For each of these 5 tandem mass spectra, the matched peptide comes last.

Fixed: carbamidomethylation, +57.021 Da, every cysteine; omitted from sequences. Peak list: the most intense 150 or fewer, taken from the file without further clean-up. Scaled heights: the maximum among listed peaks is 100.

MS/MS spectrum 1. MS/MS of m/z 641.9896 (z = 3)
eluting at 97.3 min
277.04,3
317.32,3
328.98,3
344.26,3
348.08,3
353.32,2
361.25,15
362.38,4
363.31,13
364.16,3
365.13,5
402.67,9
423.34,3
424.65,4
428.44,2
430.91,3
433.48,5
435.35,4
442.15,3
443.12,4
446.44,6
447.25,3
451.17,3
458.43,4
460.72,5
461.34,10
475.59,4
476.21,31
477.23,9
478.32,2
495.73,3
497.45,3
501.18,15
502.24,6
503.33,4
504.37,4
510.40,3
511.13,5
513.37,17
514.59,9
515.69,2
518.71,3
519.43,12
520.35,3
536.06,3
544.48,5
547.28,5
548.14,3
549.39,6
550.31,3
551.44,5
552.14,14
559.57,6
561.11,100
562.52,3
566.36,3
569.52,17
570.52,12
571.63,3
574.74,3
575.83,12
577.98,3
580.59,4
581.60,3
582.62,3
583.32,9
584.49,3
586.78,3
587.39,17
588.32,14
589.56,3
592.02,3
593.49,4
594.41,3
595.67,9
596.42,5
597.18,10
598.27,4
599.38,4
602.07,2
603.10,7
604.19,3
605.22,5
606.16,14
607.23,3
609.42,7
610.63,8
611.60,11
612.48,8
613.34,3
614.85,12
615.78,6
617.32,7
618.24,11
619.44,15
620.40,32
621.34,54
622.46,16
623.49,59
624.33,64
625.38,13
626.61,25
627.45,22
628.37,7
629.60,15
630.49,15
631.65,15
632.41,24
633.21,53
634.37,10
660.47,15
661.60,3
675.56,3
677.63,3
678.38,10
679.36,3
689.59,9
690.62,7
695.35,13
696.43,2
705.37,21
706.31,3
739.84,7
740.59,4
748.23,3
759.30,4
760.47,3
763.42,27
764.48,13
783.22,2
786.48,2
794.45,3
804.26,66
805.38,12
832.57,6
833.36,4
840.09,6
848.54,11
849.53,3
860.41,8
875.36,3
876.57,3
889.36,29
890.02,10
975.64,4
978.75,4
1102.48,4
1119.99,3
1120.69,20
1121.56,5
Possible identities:
1. HDSYMAVPYTVITEGIK: 0.99
Residues whose order the peaks leave open: H1-A6, P8-Y9, T13-E14, G15-I16
Fragment ions:
y3 317.32
b7++ 402.67
y5 547.28
y10++ 561.11
b10++ 583.32
y11++ 610.63
b11++ 633.21
y6 660.47
y6 isotope 661.60
b12++ 689.59
b6 705.37
b6 isotope 706.31
b7 or b14++ 804.26
y8 860.41
b16++ 889.36
y10 1120.69
y10 isotope 1121.56

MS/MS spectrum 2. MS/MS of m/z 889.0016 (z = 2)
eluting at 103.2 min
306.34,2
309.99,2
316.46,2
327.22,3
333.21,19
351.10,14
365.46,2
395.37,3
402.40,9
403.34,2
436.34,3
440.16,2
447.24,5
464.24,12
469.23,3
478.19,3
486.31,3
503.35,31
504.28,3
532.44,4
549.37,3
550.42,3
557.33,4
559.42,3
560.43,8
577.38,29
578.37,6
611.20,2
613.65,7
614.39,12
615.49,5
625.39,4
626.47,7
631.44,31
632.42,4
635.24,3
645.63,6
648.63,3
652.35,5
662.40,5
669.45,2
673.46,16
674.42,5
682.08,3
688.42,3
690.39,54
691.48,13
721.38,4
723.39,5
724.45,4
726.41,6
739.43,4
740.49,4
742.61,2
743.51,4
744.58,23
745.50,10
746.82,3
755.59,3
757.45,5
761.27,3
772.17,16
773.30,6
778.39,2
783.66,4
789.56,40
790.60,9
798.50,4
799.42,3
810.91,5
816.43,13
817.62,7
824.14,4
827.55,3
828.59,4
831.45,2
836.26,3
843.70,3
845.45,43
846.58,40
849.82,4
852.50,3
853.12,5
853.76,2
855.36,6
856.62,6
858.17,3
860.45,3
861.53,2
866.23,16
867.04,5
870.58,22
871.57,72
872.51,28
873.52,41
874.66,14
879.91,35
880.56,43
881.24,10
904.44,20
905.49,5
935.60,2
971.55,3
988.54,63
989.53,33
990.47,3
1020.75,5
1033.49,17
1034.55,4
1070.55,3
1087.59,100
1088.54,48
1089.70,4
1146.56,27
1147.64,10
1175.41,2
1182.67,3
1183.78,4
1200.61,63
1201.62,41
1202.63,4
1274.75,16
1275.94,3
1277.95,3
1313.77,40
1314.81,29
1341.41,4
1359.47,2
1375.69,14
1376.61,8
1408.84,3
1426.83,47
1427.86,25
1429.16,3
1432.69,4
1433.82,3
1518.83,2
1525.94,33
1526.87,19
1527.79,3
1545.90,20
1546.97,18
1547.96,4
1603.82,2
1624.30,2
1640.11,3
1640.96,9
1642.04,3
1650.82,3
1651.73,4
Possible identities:
1. HNVLLIVDEIQTGIGR: 0.99
Residues whose order the peaks leave open: H1-N2, G13-I14, G15-R16
Fragment ions:
y3-H2O 327.22
b3-H2O 333.21
b3 351.10
y4 402.40
y4 isotope 403.34
a4 436.34
b4-NH3 447.24
b4 464.24
y5 503.35
y5 isotope 504.28
a5 549.37
b5-H2O 559.42
b5-NH3 560.43
b5 577.38
b5 isotope 578.37
y6-NH3 614.39
y6-NH3 isotope 615.49
y6 631.44
y6 isotope 632.42
a6 662.40
b6-NH3 673.46
b6-NH3 isotope 674.42
b6 690.39
b6 isotope 691.48
y7-H2O 726.41
y7 744.58
y7 isotope 745.50
b7 789.56
b7 isotope 790.60
y8 873.52
y8 isotope 874.66
precursor-H2O++ 879.91
b8 904.44
b8 isotope 905.49
y9-NH3 971.55
y9 988.54
y9 isotope 989.53
b9 1033.49
b9 isotope 1034.55
y10-NH3 1070.55
y10 1087.59
y10 isotope 1088.54
b10 1146.56
b10 isotope 1147.64
y11-H2O 1182.67
y11 1200.61
y11 isotope 1201.62
b11 1274.75
b11 isotope 1275.94
y12 1313.77
y12 isotope 1314.81
b12 1375.69
b12 isotope 1376.61
y13-H2O 1408.84
y13 1426.83
y13 isotope 1427.86
y14 1525.94
y14 isotope 1526.87
b14 1545.90
b14 isotope 1546.97

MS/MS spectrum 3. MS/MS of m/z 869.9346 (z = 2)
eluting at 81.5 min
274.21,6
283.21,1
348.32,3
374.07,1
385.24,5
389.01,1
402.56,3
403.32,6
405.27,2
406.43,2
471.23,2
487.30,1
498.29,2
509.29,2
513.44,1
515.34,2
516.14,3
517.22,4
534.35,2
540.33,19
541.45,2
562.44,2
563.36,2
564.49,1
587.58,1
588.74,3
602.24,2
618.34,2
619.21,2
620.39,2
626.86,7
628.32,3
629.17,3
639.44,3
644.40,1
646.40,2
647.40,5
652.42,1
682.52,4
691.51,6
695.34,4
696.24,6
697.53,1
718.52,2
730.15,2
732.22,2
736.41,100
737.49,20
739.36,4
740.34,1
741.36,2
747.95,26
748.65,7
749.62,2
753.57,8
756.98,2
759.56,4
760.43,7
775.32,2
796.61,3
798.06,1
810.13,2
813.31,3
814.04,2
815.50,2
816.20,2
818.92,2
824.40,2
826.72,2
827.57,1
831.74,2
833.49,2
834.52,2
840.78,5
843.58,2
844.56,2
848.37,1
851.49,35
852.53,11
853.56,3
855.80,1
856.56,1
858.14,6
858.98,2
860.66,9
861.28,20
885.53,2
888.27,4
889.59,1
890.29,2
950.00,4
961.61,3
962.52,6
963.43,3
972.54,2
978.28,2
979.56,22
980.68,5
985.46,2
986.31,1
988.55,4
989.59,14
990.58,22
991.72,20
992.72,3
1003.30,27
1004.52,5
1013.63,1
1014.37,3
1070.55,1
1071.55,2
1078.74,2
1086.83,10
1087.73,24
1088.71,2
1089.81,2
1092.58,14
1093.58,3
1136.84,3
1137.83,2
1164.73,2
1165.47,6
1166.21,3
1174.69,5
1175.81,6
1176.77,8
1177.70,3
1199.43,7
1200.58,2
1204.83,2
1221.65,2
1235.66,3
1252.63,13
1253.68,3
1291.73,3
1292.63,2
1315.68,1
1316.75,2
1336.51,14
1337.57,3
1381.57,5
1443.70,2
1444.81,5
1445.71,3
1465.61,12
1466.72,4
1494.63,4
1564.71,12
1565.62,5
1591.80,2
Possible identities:
1. IMLECLQDPVHEVR: 0.99
Residues whose order the peaks leave open: I1-M2
Fragment ions:
y2 274.21
y3-H2O 385.24
y3 403.32
y4 540.33
y4 isotope 541.45
y10++ 626.86
b5-H2O 629.17
y5 639.44
b5 647.40
y6 736.41
y6 isotope 737.49
y12++ 747.95
b6 760.43
y7-H2O 833.49
y7 851.49
y7 isotope 852.53
y8-H2O 961.61
y8-NH3 962.52
y8-NH3 isotope 963.43
y8 979.56
y8 isotope 980.68
b8-H2O 985.46
b8-H2O isotope 986.31
b8 1003.30
y9 1092.58
y9 isotope 1093.58
y10-NH3 1235.66
y10 1252.63
y10 isotope 1253.68
b11 1336.51
b11 isotope 1337.57
y11 1381.57
b12 1465.61
b12 isotope 1466.72
y12 1494.63
b13 1564.71
b13 isotope 1565.62

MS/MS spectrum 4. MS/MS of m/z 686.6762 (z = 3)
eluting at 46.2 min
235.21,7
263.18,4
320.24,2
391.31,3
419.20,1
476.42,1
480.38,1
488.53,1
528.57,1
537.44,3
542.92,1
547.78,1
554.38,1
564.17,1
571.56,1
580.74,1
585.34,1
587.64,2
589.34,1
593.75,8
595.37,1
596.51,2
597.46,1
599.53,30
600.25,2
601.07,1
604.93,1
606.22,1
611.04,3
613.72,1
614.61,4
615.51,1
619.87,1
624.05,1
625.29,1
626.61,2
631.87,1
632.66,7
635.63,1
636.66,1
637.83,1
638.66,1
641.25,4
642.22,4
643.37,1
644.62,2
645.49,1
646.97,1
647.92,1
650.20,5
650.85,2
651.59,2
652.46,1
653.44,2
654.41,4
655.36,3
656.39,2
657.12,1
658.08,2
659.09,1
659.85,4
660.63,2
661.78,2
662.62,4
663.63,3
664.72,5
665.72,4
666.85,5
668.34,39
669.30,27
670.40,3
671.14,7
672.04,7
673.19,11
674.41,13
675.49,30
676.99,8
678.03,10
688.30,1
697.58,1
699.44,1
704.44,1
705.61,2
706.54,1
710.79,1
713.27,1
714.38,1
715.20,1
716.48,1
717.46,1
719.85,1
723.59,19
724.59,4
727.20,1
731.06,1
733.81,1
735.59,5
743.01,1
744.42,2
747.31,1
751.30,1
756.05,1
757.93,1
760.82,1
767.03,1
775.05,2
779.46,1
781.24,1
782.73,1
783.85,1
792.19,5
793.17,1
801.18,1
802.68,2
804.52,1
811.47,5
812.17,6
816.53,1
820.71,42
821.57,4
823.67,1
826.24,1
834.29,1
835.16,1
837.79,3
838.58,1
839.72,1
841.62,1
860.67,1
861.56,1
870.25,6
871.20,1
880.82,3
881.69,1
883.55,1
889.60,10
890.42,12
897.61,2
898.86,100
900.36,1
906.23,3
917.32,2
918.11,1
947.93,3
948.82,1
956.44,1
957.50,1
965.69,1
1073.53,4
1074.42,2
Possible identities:
1. YVGVGLDHQNHDPQLHTK: 0.99
Residues whose order the peaks leave open: Y1-V2, G3-V4, G5-L6, H8-H11, P13-K18
Fragment ions:
a2 235.21
b2 263.18
y16-NH3+++ or y16-H2O+++ 593.75
y16+++ 599.53
b11++ 611.04
b12++ 668.34
y11++ 678.03
y6 723.59
y6 isotope 724.59
y12++ 735.59
y14++ 820.71
y16-H2O++ 889.60
y16++ 898.86

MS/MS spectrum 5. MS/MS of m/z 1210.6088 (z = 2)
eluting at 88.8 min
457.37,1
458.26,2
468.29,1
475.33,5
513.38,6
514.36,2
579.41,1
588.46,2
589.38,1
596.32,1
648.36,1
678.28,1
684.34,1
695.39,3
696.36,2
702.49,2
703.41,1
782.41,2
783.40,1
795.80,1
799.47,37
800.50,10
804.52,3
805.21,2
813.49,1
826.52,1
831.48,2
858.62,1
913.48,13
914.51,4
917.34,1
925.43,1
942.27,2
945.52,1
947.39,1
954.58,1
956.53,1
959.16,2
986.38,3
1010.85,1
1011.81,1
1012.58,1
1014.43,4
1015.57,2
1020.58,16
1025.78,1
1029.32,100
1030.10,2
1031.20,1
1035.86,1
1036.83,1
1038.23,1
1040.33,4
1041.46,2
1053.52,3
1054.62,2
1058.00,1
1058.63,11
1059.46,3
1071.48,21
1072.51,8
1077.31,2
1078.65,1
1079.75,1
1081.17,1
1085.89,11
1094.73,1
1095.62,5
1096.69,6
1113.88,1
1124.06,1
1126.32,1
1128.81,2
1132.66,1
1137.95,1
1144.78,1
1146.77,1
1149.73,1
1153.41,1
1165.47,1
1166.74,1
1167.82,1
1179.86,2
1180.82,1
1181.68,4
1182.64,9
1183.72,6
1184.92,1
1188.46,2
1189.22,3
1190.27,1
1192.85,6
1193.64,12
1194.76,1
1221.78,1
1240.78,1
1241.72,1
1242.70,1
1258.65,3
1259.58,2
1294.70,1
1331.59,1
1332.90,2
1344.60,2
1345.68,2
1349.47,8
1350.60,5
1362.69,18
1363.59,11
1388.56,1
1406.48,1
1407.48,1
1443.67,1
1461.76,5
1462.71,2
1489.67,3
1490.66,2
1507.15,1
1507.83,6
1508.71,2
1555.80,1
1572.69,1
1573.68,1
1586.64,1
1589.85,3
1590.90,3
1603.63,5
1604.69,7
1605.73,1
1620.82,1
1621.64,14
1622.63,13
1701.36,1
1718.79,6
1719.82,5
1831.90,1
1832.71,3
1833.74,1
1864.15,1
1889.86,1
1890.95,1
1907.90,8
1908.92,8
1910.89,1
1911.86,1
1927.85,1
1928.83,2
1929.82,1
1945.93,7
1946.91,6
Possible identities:
1. SYIPQIEQVYQGTNPNIQEAK: 0.99
Residues whose order the peaks leave open: S1-Y2, P4-E7, Y10-Q11, P15-N16, Q18-K21
Fragment ions:
y4 475.33
y7 799.47
y7 isotope 800.50
b7 831.48
y8 913.48
y8 isotope 914.51
y9 1014.43
y9 isotope 1015.57
y18++ 1029.32
y10-H2O 1053.52
b9 1058.63
b9 isotope 1059.46
y10 1071.48
y10 isotope 1072.51
y19++ 1085.89
y11-H2O 1181.68
y11-NH3 1182.64
y11-NH3 isotope 1183.72
a10 1193.64
y12-NH3 1345.68
b11 1349.47
b11 isotope 1350.60
y12 1362.69
y12 isotope 1363.59
y13 1461.76
y13 isotope 1462.71
b13-H2O 1489.67
b13 1507.83
b13 isotope 1508.71
y14 1589.85
y14 isotope 1590.90
b14-NH3 1604.69
b14-NH3 isotope 1605.73
b14 1621.64
b14 isotope 1622.63
b16 1832.71
b16 isotope 1833.74
b17-NH3 1928.83
b17-NH3 isotope 1929.82
b17 1945.93
b17 isotope 1946.91

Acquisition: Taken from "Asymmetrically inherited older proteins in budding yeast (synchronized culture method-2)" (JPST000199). Organism of origin: Saccharomyces cerevisiae. Proteins were digested with trypsin. Analysis was carried out on LTQ Orbitrap. Fragments were measured at unit resolution, so match them within 0.5 m/z.